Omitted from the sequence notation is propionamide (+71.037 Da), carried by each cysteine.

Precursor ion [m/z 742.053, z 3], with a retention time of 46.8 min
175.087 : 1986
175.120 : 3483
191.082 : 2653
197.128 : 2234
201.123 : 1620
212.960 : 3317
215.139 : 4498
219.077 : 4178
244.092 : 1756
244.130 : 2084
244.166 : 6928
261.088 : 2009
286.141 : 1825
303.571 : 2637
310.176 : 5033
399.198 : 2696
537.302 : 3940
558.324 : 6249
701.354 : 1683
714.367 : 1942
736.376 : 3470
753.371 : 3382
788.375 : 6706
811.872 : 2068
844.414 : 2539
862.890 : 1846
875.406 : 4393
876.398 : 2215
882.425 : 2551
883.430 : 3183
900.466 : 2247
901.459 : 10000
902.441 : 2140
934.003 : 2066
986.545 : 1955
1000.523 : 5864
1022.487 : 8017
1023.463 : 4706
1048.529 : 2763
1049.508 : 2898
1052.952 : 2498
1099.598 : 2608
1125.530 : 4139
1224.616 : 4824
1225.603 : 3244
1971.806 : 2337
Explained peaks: [(310.176, "y_2"), (537.302, "y_4"), (736.376, "b_14++"), (753.371, "y_6"), (788.375, "b_8"), (844.414, "b_16++"), (882.425, "y_7"), (901.459, "b_9"), (934.003, "y_16++"), (1000.523, "b_10"), (1048.529, "y_19++"), (1099.598, "b_11"), (1125.530, "y_9"), (1224.616, "y_10")]
Peptide: KGGDQ(+0.98)TSLLVVDKETDNIYK
Probability: 85%
Could also be: another sequence or form, probability 15%
Molecular formula: C96H158N24O36; Monoisotopic mass: 2223.1271 Da; Share of listed intensity explained: 38%; Backbone bonds with an ion: 10 of 19; Protein's organism: Bos taurus

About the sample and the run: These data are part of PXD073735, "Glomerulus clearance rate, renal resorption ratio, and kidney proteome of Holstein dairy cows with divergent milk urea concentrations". The sample derives from Bos taurus. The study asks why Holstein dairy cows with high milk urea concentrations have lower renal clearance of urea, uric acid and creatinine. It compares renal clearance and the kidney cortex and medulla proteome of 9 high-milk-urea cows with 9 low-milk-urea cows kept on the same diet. Sample conditions: strain: German Holstein; material: kidney cortex and medulla; medium: total mixed ration, 15% crude protein. The protease used was trypsin. The peptides were measured on Q Exactive HF.